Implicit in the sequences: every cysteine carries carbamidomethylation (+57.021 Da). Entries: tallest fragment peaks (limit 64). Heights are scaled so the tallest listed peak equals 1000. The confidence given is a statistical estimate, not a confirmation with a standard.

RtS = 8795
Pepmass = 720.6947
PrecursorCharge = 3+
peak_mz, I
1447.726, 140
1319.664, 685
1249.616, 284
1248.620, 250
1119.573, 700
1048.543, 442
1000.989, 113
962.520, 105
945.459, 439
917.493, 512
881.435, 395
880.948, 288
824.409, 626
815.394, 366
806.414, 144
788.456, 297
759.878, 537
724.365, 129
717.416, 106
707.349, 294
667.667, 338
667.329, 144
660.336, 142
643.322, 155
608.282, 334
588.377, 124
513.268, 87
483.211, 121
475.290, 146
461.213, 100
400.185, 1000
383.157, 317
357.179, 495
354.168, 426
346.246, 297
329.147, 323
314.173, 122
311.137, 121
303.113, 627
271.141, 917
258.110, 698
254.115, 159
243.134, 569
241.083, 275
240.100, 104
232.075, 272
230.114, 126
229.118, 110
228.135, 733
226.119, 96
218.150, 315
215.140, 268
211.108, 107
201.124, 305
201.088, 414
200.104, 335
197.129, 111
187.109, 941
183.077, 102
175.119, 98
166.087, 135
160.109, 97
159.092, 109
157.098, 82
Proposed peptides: {"(+43.01)-VQELEAQAEAMEAELEKAK": "low, 40%"}
Measured neutral mass: 2159.062 Da
Assigned peaks:
  183.08 internal EA-H2O
  200.10 internal AQ
  201.09 internal EA
  201.12 y2-NH3
  215.14 internal EL-CO
  218.15 y2
  230.11 internal QE-CO
  240.10 internal QE-H2O
  243.13 internal EL
  254.12 b2-NH3
  258.11 internal QE
  271.14 b2
  311.14 internal EAQ-H2O
  314.17 internal LEA
  329.15 internal EAQ
  346.25 y3
  383.16 b3-NH3
  400.19 b3
  475.29 y4
  513.27 b4
  588.38 y5
  660.34 y12^2
  717.42 y6
  724.37 y13^2
  759.88 y14^2
  788.46 y7
  815.39 y15-H2O^2
  824.41 y15^2
  880.95 y16^2
  917.49 y8
  945.46 y17^2
  1000.99 y18-NH3^2
  1048.54 y9
  1119.57 y10
  1248.62 y11
  1249.62 y11+i
  1319.66 y12
  1447.73 y13

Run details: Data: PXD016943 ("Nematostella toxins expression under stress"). The biological source of the sample is Nematostella vectensis. The study asks how abiotic stress affects venom (toxin) production in the sea anemone Nematostella vectensis from populations along a latitudinal cline. For proteomics, female polyps from a Massachusetts and a North Carolina population were exposed to a combined stress (heat, salinity, UV) or kept at control conditions, and their proteomes were compared by label-free quantification, with control and stress samples run in pairs and technical triplicates. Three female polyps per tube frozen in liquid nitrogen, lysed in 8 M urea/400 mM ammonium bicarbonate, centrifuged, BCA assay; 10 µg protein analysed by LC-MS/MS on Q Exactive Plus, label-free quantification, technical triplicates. The sample: material: whole polyps (3 females pooled); strain: North Carolina population; treatment: control (20 °C, normal conditions). Digestion of the proteins employed trypsin. Fragmentation technique: HCD.